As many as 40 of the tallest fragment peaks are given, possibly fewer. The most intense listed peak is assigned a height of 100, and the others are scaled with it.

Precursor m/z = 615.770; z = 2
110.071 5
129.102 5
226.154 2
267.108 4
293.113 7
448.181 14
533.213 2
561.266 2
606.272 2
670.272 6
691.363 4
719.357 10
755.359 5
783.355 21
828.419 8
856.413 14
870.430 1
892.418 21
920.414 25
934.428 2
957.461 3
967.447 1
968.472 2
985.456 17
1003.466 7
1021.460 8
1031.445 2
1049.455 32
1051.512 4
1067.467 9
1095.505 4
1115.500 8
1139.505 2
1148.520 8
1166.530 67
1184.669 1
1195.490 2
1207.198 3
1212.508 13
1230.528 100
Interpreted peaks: 110.071: immonium H, 267.108: b4^2+, 293.113: y2-H2O, 448.181: y3, 533.213: b4, 561.266: y4, 606.272: b5-CH4SO, 670.272: b5, 719.357: b6-CH4SO, 755.359: a6, 783.355: b6, 856.413: b7-CH4SO, 892.418: a7, 920.414: b7, 968.472: y7, 985.456: b8-CH4SO, 1021.460: a8, 1031.445: b8-H2O, 1049.455: b8, 1051.512: y8-CH4SO, 1115.500: y8, 1230.528: precursor
Hits:
  DM[Oxidation]NRHLHEY [very strong]
Molecular formula: C51H75N17O17S; Calculated monoisotopic mass: 1229.5248 Da; Intensity explained: 69%; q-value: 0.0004; Measured neutral mass: 1229.525 Da; Residues the ladder does not order: N3-R4

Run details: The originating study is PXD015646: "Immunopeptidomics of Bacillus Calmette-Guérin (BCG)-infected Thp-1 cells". Sample details: organism: Homo sapiens infected with Mycobacterium bovis BCG; strain: THP-1; material: macrophage-like cells (PMA-differentiated); treatment: infection with BCG-GFP; extract: HLA class I-bound peptides (W6/32 immunoprecipitation); fraction: pooled odd HPLC fractions. The samples were not digested with a protease. MS used: Orbitrap Fusion Lumos.